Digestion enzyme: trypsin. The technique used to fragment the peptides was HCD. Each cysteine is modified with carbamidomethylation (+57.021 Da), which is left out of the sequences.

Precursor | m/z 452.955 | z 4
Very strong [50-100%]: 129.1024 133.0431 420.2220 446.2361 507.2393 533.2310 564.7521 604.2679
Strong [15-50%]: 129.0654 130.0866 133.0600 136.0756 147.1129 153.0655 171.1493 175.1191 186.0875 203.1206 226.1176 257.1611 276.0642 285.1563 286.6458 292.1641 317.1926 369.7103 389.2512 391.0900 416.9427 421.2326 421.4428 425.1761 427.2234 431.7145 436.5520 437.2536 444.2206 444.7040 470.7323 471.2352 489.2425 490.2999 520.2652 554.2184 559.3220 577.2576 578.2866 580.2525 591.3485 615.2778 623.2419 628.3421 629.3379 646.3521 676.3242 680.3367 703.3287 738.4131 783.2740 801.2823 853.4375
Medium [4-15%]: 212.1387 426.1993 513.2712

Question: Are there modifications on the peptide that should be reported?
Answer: No, there is none to report.

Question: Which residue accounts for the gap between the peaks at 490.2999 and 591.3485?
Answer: Observed difference: 101.0486. Matching residue: threonine (T). Residue mass: 101.0477.

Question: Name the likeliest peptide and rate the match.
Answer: KYQCTDCDFTTNKK (prob. 99%)

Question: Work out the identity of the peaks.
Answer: {"y1-H2O": 129.1024, "y1-NH3": 130.0866, "imm C(cam)": 133.0431, "imm Y": 136.0756, "y1": 147.1129, "y7^3": 285.1563, "b2": 292.1641, "y6^2": 369.7103, "y3": 389.2512, "int(DCD)": 391.0900, "b3": 420.2220, "y7^2": 427.2234, "y4": 490.2999, "y8^2": 507.2393, "y9^2": 564.7521, "b4": 580.2525, "y5": 591.3485, "y10^2": 615.2778, "y6": 738.4131, "y7": 853.4375}

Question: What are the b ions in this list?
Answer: b2, b3 and b4.